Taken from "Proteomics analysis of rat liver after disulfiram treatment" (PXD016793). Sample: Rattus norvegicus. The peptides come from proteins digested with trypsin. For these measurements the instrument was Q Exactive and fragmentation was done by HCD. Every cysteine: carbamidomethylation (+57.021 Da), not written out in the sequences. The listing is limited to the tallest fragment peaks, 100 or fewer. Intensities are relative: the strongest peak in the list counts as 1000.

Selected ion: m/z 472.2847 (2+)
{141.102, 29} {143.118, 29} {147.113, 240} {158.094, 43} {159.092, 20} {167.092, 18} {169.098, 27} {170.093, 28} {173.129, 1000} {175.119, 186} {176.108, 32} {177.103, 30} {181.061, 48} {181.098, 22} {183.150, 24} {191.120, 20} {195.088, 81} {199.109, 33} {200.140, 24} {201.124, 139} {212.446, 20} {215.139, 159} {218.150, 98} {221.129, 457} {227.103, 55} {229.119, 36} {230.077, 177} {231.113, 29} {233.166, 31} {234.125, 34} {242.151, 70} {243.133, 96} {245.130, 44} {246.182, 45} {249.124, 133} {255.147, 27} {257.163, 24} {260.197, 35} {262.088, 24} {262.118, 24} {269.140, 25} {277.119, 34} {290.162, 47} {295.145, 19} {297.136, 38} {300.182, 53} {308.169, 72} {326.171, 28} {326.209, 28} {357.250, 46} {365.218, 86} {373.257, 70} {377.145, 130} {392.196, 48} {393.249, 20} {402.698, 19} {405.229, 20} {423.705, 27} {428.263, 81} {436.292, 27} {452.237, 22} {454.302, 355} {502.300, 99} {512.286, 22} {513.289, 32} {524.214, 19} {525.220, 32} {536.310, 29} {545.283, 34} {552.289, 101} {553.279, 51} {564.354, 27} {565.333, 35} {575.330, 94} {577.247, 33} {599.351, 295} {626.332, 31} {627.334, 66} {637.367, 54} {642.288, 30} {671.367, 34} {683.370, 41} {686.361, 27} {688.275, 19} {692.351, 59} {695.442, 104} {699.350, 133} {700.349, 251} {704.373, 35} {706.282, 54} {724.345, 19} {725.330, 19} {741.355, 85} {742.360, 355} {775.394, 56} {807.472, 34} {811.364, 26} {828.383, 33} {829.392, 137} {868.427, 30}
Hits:
- TFLQPPLK 99%
Elemental formula: C46H74N10O11
Error: +1.1 ppm
Explained intensity: 19%
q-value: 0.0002
From protein: 60 kDa lysophospholipase (Aspg, O88202)
Location: 254-261
Species: Rattus norvegicus
Neutral mass: 942.555 Da
Order taken from the database: T1-F2, L3-Q4
Labelled peaks:
y1	147.11
a2	221.13
b2-H2O	231.11
b2	249.12
y2	260.20
y3	357.25
y4-H2O	436.29
y4	454.30
y5-NH3	565.33
y6	695.44
Likely also present: HGIPFFVK [z=2] - b2 195.09, y2 246.18, b3 308.17, y3 393.25, b5 552.29, y5 637.37, y7 807.47